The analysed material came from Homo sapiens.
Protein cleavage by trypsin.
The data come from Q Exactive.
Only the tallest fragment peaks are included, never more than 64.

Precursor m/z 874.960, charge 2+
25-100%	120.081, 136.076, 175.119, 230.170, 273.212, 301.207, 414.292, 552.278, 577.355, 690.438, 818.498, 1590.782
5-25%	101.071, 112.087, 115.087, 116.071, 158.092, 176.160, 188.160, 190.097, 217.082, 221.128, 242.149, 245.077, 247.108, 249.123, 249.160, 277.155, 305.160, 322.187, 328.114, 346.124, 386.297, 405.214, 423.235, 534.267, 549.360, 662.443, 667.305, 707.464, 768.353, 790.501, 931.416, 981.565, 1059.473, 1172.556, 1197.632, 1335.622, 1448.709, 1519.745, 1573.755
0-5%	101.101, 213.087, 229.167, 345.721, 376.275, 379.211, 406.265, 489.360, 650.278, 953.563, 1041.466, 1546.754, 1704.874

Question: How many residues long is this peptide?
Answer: Number of residues: 12.

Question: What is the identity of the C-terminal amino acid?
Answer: R, that is, arginine.

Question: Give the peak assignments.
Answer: 175.119 y(1) +R, 322.187 y(2) +F, 423.235 y(3) +T, 552.278 y(4) +E, 667.305 y(5) +D, 768.353 y(6) +T, 931.416 y(7) +Y, 1059.473 y(8) +Q, 1172.556 y(9) +L, 1335.622 y(10) +Y, 1448.709 y(11) +L, 301.207 b(1) +[TMT6plex]-A, 414.292 b(2) +L, 577.355 b(3) +Y, 690.438 b(4) +L, 818.498 b(5) +Q, 981.565 b(6) +Y, 1197.632 b(8) +TD, 158.092 y(1)-NH3, 305.160 y(2)-NH3, 534.267 y(4)-H2O, 650.278 y(5)-NH3, 1041.466 y(8)-H2O, 273.212 a(1), 386.297 a(2), 549.360 a(3), 662.443 a(4), 790.501 a(5), 953.563 a(6), 217.082 int TD, 221.128 int TF-CO, 242.149 int LQ, 245.077 int DE, 249.123 int TF, 249.160 int LY-CO, 277.155 int LY, 328.114 int TDE-H2O, 346.124 int TDE, 405.214 int YLQ, 101.071 Imm-Q, 112.087 Imm-R-NH3, 120.081 Imm-F, 136.076 Imm-Y, 230.170 whole tag

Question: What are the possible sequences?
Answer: [TMT6plex]-ALYLQYTDETFR, 0.99